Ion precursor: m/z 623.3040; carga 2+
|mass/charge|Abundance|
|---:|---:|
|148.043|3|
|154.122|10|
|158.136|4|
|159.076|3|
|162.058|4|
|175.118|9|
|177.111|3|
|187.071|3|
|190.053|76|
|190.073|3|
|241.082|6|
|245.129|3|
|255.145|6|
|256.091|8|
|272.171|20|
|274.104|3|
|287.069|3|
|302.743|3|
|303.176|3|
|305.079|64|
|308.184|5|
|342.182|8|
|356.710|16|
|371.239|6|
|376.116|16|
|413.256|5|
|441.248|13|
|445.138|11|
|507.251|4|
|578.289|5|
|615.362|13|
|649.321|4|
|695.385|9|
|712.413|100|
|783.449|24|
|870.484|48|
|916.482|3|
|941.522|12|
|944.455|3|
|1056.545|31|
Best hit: [+42.0106]-M[+15.9949]DASAPPFVPR (firm, 99%)
Chemical formula: C55H84N14O17S | Precursor mass error: +6.0 ppm | Matched intensity: 91% | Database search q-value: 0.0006 | Protein: RING-type E3 ubiquitin transferase (CHLRE_17g696300v5, A0A2K3CNN0) | Position in protein: 1-11 | Organism: Chlamydomonas reinhardtii | Observed mass: 1244.593 Da | Residues whose order the peaks leave open: P7-F8
Ions assigned:
m/z 159.08: int. AS
m/z 162.06: a1
m/z 175.12: y1
m/z 187.07: int. DA
m/z 190.05: b1
m/z 241.08: b2-CH4SO
m/z 245.13: int. PF
m/z 255.15: y2-NH3
m/z 256.09: int. DAS-H2O
m/z 272.17: y2
m/z 274.10: int. DAS
m/z 287.07: b2-H2O
m/z 305.08: b2
m/z 308.18: y5++
m/z 342.18: int. PPF
m/z 356.71: y6++
m/z 371.24: y3
m/z 376.12: b3
m/z 441.25: int. PPFV
m/z 445.14: b4-H2O
m/z 615.36: y5
m/z 695.39: y6-NH3
m/z 712.41: y6
m/z 783.45: y7
m/z 870.48: y8
m/z 941.52: y9
m/z 1056.55: y10

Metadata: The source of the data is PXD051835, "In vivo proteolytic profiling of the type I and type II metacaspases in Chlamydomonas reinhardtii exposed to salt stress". The sample material stems from Chlamydomonas reinhardtii. The study maps in vivo protease substrates of the two metacaspases (type I and type II) of the green alga Chlamydomonas reinhardtii under standard conditions and salt stress. Wild type and each metacaspase mutant were differentially labelled at protein N-termini, mixed 1:1, and N-terminal peptides enriched, giving four mixed samples (two mutants by two conditions). Recorded for this sample: material: cells; extract: N-terminal peptides enriched by strong cation exchange; mix: wild type (light label) and metacaspase mutant (heavy label). enzyme=trypsin. The instrument was Q Exactive HF, and the fragmentation method was HCD.